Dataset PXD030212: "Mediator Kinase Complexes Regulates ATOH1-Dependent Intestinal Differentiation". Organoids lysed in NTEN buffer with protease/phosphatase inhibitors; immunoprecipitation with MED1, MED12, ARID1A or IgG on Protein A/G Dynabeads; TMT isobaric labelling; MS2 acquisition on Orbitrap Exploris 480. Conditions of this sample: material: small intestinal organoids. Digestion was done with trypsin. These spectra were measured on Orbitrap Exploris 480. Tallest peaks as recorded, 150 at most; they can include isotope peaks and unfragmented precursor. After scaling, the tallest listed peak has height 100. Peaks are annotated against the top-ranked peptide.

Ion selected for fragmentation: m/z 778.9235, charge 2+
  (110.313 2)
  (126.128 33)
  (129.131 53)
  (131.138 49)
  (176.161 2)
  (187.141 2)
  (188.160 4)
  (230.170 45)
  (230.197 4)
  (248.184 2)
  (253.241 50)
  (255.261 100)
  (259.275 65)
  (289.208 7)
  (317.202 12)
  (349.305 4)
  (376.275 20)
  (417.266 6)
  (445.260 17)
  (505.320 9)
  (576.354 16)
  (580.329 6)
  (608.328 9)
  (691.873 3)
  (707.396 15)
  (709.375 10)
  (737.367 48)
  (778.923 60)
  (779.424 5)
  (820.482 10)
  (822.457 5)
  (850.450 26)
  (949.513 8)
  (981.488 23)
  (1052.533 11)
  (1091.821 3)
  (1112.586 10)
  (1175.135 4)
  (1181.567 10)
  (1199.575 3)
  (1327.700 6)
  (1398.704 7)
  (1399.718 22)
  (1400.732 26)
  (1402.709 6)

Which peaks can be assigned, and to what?
- 376.275: y1
- 505.320: y2
- 576.354: y3
- 707.396: y4
- 820.482: y5
- 949.513: y6
- 1112.586: y7
- 317.202: b1
- 445.260: b2
- 608.328: b3
- 737.367: b4
- 850.450: b5
- 981.488: b6
- 1052.533: b7
- 1181.567: b8
- 289.208: a1
- 417.266: a2
- 580.329: a3
- 709.375: a4
- 822.457: a5
- 778.923: parent++
- 230.170: tag ion
- 126.128: tag reporter
- 129.131: tag reporter
- 131.138: tag reporter
- 779.424: parent++ M+1

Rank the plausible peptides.
#1 (tmt)-SQYEIMAEK(tmt) (confident)